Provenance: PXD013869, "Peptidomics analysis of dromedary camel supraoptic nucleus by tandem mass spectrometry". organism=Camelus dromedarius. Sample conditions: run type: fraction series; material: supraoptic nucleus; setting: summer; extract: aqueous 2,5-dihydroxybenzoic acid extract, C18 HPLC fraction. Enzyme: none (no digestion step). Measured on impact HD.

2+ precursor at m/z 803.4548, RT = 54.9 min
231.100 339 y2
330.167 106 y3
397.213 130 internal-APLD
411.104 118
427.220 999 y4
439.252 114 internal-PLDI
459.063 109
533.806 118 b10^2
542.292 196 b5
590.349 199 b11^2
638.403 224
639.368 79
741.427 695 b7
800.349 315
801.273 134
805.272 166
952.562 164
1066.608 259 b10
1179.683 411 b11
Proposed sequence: NLSNLKAPLDIPVPD
Reliability: very likely
Also possible: none close
Mods: none | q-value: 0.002 | Species: Camelus dromedarius | Precursor neutral mass: 1604.895 Da | Order not shown by the fragments: N1-L5, K6-A7, P8-D10, P14-D15